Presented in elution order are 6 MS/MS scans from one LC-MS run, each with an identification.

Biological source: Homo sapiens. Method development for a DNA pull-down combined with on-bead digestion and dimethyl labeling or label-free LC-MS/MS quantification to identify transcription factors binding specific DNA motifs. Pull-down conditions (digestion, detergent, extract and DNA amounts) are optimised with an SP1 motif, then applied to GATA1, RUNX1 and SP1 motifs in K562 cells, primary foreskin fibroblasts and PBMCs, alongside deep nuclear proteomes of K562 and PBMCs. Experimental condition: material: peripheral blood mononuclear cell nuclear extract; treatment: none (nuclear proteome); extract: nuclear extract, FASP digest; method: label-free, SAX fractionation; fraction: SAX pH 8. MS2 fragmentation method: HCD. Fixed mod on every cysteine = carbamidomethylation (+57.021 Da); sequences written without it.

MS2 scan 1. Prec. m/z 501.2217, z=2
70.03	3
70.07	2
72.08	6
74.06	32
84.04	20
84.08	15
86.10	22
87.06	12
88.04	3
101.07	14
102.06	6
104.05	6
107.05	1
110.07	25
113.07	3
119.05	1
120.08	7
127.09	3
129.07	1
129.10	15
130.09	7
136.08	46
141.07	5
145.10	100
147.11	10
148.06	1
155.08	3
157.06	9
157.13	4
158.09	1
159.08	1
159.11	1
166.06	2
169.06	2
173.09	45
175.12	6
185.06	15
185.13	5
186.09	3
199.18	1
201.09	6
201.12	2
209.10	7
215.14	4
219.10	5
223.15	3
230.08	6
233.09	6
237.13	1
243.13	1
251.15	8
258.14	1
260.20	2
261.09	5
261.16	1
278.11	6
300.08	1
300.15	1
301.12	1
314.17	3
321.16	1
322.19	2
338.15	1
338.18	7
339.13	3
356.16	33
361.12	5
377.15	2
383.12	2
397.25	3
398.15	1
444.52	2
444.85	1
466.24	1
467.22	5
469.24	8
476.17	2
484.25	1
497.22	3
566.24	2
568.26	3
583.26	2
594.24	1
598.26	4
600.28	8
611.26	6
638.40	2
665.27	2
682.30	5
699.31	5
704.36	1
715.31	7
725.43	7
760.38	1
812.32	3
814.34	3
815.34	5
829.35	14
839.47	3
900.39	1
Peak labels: 148.06 is y1+, 219.10 is y2+, 356.16 is y3+, 469.24 is y4+, 600.28 is y5+, 715.31 is y6+, 829.35 is y7+, 900.39 is y8+, 173.09 is b2+, 201.09 is y2-H2O+, 338.15 is y3-H2O+, 812.32 is y7-NH3+, 155.08 is b2-H2O+, 74.06 is a1+, 145.10 is a2+, 158.09 is int. AN-CO, 186.09 is int. AN, 209.10 is int. HA, 223.15 is int. IH-CO, 230.08 is int. ND, 251.15 is int. IH, 301.12 is int. AND, 322.19 is int. IHA, 361.12 is int. NDM, 497.22 is int. DMIH, 84.04 is imm. E-H2O, 86.10 is imm. L/I, 87.06 is imm. N, 88.04 is imm. D, 102.06 is imm. E, 104.05 is imm. M, 110.07 is imm. H
Putative peptide: TANDMIHAE
Chance of being right: 0.99
Runners-up: none close
Error: +0.5 ppm | Intensity explained: 56% | Protein: Moesin (MSN, P26038)

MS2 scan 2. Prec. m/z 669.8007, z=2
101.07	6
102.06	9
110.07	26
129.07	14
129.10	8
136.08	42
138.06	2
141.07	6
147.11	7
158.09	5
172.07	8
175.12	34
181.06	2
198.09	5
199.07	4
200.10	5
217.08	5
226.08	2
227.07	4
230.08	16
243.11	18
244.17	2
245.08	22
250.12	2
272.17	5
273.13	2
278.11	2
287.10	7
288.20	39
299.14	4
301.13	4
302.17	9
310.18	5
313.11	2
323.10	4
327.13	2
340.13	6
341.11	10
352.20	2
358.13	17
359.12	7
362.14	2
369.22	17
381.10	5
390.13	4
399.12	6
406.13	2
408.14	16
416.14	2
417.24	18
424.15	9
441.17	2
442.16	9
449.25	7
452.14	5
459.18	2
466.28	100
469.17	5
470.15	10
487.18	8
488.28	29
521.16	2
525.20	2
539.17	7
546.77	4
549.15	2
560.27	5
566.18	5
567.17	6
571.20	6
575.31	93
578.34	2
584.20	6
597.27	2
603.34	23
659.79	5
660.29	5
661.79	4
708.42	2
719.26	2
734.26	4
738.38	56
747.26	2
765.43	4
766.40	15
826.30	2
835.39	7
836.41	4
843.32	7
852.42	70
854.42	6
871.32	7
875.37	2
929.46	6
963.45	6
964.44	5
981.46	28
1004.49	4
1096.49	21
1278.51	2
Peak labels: 175.12 is y1+, 288.20 is y2+, 417.24 is y3+, 488.28 is y4+, 575.31 is y5+, 738.38 is y6+, 852.42 is y7+, 981.46 is y8+, 1096.49 is y9+, 129.07 is b2+, 243.11 is b3+, 358.13 is b4+, 487.18 is b5+, 158.09 is y1-NH3+, 835.39 is y7-NH3+, 963.45 is y8-H2O+, 964.44 is y8-NH3+, 226.08 is b3-NH3+, 340.13 is b4-H2O+, 341.11 is b4-NH3+, 469.17 is b5-H2O+, 470.15 is b5-NH3+, 584.20 is b6-NH3+, 747.26 is b7-NH3+, 101.07 is a2+, 459.18 is a5+, 172.07 is int. GN, 217.08 is int. DE-CO, 227.07 is int. DE-H2O, 230.08 is int. ND, 245.08 is int. DE, 250.12 is int. NY-CO, 278.11 is int. NY, 287.10 is int. GND, 359.12 is int. NDE, 416.14 is int. GNDE, 102.06 is imm. E, 136.08 is imm. Y
Putative peptide: AGNDENYSAELR
Chance of being right: 0.99
Runners-up: none close
Error: +1.5 ppm | Intensity explained: 59%

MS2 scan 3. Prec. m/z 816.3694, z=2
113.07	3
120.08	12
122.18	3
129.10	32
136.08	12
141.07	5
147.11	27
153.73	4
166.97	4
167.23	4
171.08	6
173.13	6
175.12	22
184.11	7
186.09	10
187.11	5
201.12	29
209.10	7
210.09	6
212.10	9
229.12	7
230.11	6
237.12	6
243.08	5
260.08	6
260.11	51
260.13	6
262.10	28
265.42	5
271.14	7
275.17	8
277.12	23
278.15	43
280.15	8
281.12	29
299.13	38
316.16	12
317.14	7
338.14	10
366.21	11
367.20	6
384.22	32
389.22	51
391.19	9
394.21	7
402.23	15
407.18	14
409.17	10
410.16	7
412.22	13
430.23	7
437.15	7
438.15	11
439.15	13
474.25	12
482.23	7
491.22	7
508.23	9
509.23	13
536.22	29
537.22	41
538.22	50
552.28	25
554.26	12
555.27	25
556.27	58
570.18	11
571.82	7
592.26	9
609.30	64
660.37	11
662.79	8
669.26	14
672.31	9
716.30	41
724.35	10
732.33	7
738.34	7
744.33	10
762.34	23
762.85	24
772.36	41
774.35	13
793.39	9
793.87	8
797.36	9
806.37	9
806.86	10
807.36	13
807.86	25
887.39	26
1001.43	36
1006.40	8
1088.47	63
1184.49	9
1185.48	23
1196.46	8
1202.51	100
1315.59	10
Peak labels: 147.11 is y1+, 275.17 is y2+, 389.22 is y4+, 552.28 is y5+, 609.30 is y6+, 772.36 is y7+, 887.39 is y8+, 1001.43 is y9+, 1088.47 is y10+, 1202.51 is y11+, 1315.59 is y12+, 230.11 is b3+, 430.23 is b5+, 129.10 is y1-H2O+, 536.22 is y10-NH3++, 1184.49 is y11-H2O+, 1185.48 is y11-NH3+, 212.10 is b3-H2O+, 299.13 is b4-H2O+, 412.22 is b5-H2O+, 1006.40 is b10-NH3+, 402.23 is a5+, 807.36 is parent-H2O++, 807.86 is parent-NH3++, 136.08 is imm. Y
Putative peptide: AGTSLNSNDYGYGGQK
Chance of being right: 0.99
Runners-up: none close
Error: +1.2 ppm | Intensity explained: 41% | Protein: Far upstream element-binding protein 1 (FUBP1, Q96AE4)

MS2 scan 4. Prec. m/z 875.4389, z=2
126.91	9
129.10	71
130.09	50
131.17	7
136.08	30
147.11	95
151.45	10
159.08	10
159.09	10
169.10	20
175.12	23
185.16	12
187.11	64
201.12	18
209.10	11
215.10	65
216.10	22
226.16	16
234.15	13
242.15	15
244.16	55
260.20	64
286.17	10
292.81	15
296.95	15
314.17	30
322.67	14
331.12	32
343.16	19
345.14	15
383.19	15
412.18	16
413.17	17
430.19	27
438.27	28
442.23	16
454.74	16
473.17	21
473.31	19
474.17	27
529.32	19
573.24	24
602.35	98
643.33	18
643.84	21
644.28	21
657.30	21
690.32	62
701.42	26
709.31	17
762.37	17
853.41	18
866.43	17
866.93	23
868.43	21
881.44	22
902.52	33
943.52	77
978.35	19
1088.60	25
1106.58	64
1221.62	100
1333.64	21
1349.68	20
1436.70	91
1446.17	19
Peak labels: 147.11 is y1+, 260.20 is y2+, 473.31 is y4+, 602.35 is y5+, 701.42 is y6+, 943.52 is y8+, 1106.58 is y9+, 1221.62 is y10+, 1349.68 is y11+, 1436.70 is y12+, 215.10 is b2+, 314.17 is b3+, 129.10 is y1-H2O+, 130.09 is y1-NH3+, 383.19 is b4-H2O+, 187.11 is a2+, 286.17 is a3+, 866.43 is parent-H2O++, 866.93 is parent-NH3++, 216.10 is int. SQ, 331.12 is int. SQD, 343.16 is int. VEN, 430.19 is int. DVSQ, 442.23 is int. VENV, 136.08 is imm. Y
Putative peptide: VDVSQDYNQVENVIK
Chance of being right: 0.99
Runners-up: none close
Error: +2.9 ppm | Intensity explained: 59% | Protein: 3-ketodihydrosphingosine reductase (KDSR, Q06136)

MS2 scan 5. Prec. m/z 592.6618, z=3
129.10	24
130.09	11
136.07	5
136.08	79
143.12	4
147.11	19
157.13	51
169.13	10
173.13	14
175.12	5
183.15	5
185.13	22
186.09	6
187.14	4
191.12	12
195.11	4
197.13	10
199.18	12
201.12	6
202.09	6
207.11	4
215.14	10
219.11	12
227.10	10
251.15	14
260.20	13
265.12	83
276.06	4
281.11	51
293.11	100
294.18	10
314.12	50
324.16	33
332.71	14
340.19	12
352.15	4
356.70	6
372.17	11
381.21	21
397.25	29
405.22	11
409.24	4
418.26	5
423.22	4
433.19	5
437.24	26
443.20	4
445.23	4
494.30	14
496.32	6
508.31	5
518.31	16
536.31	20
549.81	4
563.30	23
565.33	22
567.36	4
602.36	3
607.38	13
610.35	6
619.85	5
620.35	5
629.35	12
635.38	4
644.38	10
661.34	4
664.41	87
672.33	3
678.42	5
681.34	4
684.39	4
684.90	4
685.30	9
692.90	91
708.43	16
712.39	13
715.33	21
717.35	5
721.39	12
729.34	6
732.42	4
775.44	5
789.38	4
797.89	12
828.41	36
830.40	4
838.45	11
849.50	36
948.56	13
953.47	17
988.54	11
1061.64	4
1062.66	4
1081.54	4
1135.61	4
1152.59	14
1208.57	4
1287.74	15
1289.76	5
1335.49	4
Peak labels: 147.11 is y1+, 260.20 is y2+, 397.25 is y3+, 496.32 is y4+, 567.36 is y5+, 664.41 is y6+, 332.71 is y6++, 849.50 is y8+, 948.56 is y9+, 1061.64 is y10+, 1287.74 is y12+, 644.38 is y12++, 692.90 is y13++, 293.11 is b2+, 715.33 is b6+, 828.41 is b7+, 129.10 is y1-H2O+, 130.09 is y1-NH3+, 775.44 is y7-NH3+, 635.38 is y12-H2O++, 684.39 is y13-NH3++, 265.12 is a2+, 169.13 is int. VP-CO, 186.09 is int. GQ, 195.11 is int. PP, 197.13 is int. VP, 227.10 is int. PE, 251.15 is int. HL, 294.18 is int. VPP, 324.16 is int. PPE, 340.19 is int. PEL, 405.22 is int. PAVH, 423.22 is int. EVPP, 437.24 is int. PPEL, 518.31 is int. PAVHL, 536.31 is int. PPELV, 136.08 is imm. Y
Putative peptide: YEVPPELVGQPAVHLK
Chance of being right: 0.99
Runners-up: none close
Error: +1.0 ppm | Intensity explained: 58% | Protein: Calpain-1 catalytic subunit (CAPN1, P07384)

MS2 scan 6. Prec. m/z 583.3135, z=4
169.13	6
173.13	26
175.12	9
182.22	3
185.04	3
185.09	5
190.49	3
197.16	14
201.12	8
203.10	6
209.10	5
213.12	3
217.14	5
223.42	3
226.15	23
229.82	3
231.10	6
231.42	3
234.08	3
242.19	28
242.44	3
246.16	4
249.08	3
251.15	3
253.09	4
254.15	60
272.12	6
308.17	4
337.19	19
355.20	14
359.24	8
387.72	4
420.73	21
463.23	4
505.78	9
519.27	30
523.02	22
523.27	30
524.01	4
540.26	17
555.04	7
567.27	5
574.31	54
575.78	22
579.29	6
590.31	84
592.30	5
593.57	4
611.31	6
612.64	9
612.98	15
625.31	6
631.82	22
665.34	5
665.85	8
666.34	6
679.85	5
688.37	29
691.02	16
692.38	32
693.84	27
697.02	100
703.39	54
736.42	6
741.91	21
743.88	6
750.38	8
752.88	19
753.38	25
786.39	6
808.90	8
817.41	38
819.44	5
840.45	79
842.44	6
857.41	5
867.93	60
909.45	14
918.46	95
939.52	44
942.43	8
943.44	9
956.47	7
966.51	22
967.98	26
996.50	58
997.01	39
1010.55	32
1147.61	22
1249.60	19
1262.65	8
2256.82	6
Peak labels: 175.12 is y1+, 246.16 is y2+, 359.24 is y3+, 519.27 is y4+, 590.31 is y5+, 703.39 is y6+, 840.45 is y7+, 420.73 is y7++, 939.52 is y8+, 1010.55 is y9+, 505.78 is y9++, 1147.61 is y10+, 574.31 is y10++, 1262.65 is y11+, 631.82 is y11++, 688.37 is y12++, 752.88 is y13++, 817.41 is y14++, 867.93 is y15++, 918.46 is y16++, 612.64 is y16+++, 967.98 is y17++, 996.50 is y18++, 697.02 is y19+++, 523.02 is y19++++, 555.04 is y20++++, 242.19 is b2+, 592.30 is b11++, 679.85 is y12-NH3++, 743.88 is y13-H2O++, 808.90 is y14-NH3++, 909.45 is y16-H2O++, 173.13 is int. VT-CO, 185.09 is int. TT-H2O, 201.12 is int. VT, 203.10 is int. TT, 209.10 is int. HA, 226.15 is int. KP, 231.10 is int. TE, 251.15 is int. HL, 253.09 is int. DH, 254.15 is int. PGV, 355.20 is int. PGVT, 523.27 is y19++++ 13C, 612.98 is y16+++ 13C, 753.38 is y13++ 13C
Putative peptide: IKPGVTTEEIDHAVHLACIAR
Chance of being right: 0.99
Runners-up: none close
Error: +1.6 ppm | Intensity explained: 74% | Protein: Methionine aminopeptidase 1 (METAP1, P53582)